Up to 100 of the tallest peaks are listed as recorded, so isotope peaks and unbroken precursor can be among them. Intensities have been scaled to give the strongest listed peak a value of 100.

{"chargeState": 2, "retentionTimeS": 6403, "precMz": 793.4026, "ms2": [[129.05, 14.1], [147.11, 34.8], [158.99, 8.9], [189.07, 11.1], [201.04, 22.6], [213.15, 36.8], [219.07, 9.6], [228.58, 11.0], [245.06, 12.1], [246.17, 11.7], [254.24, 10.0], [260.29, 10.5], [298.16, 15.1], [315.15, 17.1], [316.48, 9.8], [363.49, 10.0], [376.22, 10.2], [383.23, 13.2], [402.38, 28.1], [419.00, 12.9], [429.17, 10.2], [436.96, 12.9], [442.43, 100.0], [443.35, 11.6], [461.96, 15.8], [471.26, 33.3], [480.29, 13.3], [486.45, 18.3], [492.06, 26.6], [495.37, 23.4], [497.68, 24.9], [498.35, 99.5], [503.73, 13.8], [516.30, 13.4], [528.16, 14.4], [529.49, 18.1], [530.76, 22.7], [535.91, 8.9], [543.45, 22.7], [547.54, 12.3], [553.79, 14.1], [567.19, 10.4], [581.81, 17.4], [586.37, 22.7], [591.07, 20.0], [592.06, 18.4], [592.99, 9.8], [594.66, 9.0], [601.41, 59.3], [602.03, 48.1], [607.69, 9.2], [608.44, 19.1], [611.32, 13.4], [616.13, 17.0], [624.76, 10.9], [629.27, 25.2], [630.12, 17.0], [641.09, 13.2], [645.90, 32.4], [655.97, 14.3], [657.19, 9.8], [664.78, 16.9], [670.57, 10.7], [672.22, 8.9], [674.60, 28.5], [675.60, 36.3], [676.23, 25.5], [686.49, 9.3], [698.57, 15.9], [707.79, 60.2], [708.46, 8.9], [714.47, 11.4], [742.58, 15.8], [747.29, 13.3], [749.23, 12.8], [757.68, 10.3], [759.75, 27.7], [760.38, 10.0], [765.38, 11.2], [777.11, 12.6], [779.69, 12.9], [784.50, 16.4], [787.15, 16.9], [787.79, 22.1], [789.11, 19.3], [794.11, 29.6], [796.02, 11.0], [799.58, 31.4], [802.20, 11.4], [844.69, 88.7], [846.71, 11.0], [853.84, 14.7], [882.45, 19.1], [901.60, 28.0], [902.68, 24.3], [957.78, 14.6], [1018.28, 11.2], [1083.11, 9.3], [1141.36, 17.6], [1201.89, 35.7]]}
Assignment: (pyro)-QAAEDMLGLMTPVVK (prob. 99%)
Mods: cyclisation to pyroglutamate on the N-terminus | Formula: C69H116N16O22S2 | Measured neutral mass: 1584.791 Da | Order taken from the database: Q1-A3, P12-V14
Peak labels: y4 at 442.43; b5 at 498.35; y8 at 844.69; a6 at 601.41; y1 at 147.11; b8 at 799.58; y6 at 674.60; b6 at 629.27; y5 at 543.45; y7 at 787.79; precursor-H2O^2+ at 784.50; b7 at 742.58; y9 at 957.78; b6-H2O at 611.32; b5-H2O at 480.29; b4 at 383.23; y4 isotope at 443.35; b3 at 254.24

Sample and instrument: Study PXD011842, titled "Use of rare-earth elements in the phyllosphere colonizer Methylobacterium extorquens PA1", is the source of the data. Sample origin: Methylorubrum extorquens PA1. Conditions of this sample: strain: PA1; material: bacterial cells. Digested with trypsin. Instrument: Orbitrap Fusion; fragmentation: HCD. Fragment masses are of low resolution, good to about 0.5 m/z.